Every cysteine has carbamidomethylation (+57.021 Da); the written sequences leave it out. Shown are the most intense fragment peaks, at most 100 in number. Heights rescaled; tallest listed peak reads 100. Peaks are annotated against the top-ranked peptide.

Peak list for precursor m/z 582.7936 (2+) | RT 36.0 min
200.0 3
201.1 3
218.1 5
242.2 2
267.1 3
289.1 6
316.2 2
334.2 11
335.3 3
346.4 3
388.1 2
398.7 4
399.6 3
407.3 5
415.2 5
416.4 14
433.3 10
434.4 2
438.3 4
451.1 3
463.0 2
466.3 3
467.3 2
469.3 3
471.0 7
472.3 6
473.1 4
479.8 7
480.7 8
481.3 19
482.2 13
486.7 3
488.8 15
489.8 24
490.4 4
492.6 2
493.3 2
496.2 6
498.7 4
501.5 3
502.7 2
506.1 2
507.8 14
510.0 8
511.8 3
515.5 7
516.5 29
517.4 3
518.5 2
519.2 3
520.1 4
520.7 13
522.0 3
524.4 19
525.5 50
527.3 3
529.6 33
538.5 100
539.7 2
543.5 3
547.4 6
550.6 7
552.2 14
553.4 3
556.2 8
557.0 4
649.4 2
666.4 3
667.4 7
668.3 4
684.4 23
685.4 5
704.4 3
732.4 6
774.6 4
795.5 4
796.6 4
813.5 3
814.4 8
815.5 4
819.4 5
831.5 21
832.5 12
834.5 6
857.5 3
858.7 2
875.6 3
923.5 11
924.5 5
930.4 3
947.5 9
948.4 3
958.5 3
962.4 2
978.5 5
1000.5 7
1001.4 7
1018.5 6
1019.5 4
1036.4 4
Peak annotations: 218.1 [y2]; 346.4 [y3]; 433.3 [y4]; 684.4 [y6]; 831.5 [y7]; 416.4 [y7++]; 978.5 [y8]; 489.8 [y8++]; 525.5 [y9++]; 334.2 [b3]; 481.3 [b4]; 732.4 [b6]; 819.4 [b7]; 947.5 [b8]; 1018.5 [b9]; 510.0 [b9++]; 667.4 [y6-NH3]; 813.5 [y7-H2O]; 814.4 [y7-NH3]; 316.2 [b3-H2O]; 930.4 [b8-NH3]; 1000.5 [b9-H2O]; 1001.4 [b9-NH3]; 434.4 [y4 M+1]; 668.3 [y6-NH3 M+1]; 685.4 [y6 M+1]; 815.5 [y7-NH3 M+1]; 832.5 [y7 M+1]; 948.4 [b8 M+1]; 1019.5 [b9 M+1]
Ranking:
#1 DAFFNHSKAK | confident, 99%
Mods: none | Elemental formula: C53H77N15O15 | Calculated mass: 1163.5724 Da | Mass error: +0.2 ppm | Explained intensity: 37% | Taxon: Schizosaccharomyces pombe | Measured neutral mass: 1163.573 Da | Order not fixed by the main ion series: N5-H6

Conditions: Sampled organism(s): Schizosaccharomyces pombe OY26. The enzyme used for digestion was Asp-N. Fragment spectra were generated by CID and measured on LTQ Orbitrap Elite. Fragment m/z values are accurate only to about 0.5.